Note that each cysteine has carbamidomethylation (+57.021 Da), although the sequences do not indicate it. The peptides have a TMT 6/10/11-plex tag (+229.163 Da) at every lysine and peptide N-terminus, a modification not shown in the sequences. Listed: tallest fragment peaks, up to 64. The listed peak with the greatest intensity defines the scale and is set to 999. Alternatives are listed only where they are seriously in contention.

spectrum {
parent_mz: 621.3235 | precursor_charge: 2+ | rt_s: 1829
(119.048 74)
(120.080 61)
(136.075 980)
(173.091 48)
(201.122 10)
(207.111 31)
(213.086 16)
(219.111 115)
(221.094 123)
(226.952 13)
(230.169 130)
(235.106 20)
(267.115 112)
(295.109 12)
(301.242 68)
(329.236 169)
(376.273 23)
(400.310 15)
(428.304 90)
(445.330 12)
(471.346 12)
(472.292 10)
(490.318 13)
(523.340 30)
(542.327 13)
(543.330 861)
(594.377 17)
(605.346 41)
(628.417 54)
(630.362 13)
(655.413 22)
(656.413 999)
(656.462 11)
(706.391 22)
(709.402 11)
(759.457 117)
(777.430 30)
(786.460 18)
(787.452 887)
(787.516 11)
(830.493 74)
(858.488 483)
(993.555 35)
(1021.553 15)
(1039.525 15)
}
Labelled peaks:
imm(Y)	136.075
int(AY-CO)	207.111
y2	221.094
cleaved tag	230.169
int(AY)	235.106
int(YM-CO)	267.115
int(YM)	295.109
a1	301.242
b1	329.236
a2	400.310
b2	428.304
b3	543.330
a4	628.417
b4	656.413
a5	759.457
b5	787.452
a6	830.493
b6	858.488
a7	993.555
b7	1021.553
Suggested sequence: VVDLMAYMA [very strong]
PTMs: only the fixed ones; Formula: C53[13C]4H93N10[15N]O15S2; Calculated mass: 1240.6399 Da; Mass error: -6.0 ppm; Matched intensity: 89%; Backbone bonds with an ion: 7 of 8; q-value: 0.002; Residues whose order the peaks leave open: M8-A9

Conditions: Proteolysis was carried out with trypsin. Fragmentation | HCD.